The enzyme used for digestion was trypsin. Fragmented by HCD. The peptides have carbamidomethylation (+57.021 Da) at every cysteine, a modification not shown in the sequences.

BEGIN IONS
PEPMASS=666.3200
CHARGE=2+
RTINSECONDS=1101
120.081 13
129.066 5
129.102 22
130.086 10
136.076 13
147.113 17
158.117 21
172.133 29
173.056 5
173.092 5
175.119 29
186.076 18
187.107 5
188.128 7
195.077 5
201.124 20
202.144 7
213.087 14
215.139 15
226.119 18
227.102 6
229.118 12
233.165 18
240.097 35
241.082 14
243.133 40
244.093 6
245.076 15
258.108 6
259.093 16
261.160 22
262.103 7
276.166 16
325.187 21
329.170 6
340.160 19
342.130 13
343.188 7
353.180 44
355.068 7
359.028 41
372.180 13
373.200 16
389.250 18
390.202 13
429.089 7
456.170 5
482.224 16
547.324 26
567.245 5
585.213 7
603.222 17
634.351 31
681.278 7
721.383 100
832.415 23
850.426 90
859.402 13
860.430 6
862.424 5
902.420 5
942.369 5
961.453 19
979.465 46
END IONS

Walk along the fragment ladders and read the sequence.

The precursor ion at m/z 666.3200 carries charge 2+, so its neutral mass is 1330.625 Da.

y ladder from the C-terminus, baseline water + proton = 19.018:
y1 175.119: +156.101 = R
y2 276.166: +101.047 = T
y3 389.250: +113.084 = L/I
y5 547.324: +158.074 = maybe A + S, or G + T; order not shown
y6 634.351: +87.027 = S
y7 721.383: +87.032 = S
y8 850.426: +129.043 = E
y9 979.465: +129.039 = E
What remains between the final y ion and the whole peptide (MH+)? 352.17 = a gap (residues unknown)

b series, N-terminal residue first, counted from a proton (1.007):
b? 240.097: +239.090 = a gap (residues unknown)
b? 353.180: +113.083 = L/I
b? 482.224: +129.044 = E

What the steps support is [239.090 Da]LEESS[158.074 Da]LTR; they leave the rest open. Leu and Ile weigh the same, so both are written L.

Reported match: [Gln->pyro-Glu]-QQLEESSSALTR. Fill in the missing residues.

[Gln->pyro-Glu]-QQ accounts for the 239.090 gap (calc. 239.091).
SA accounts for the 158.074 gap (calc. 158.069).
Calculated mass 1330.636 Da; observed 1330.625 Da.

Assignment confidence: very likely
Marked peaks:
y(1): 175.119
internal LT: 215.139
b(2): 240.097
internal EE-H2O: 241.082
internal LE: 243.133
internal SSS-H2O: 244.093
internal EE: 259.093
internal SSS: 262.103
y(2): 276.166
a(3): 325.187
b(3): 353.180
y(3): 389.250
b(4): 482.224
y(5): 547.324
y(6): 634.351
b(6)-NH3: 681.278
y(7): 721.383
y(8)-H2O: 832.415
y(8): 850.426
y(9)-H2O: 961.453
y(9): 979.465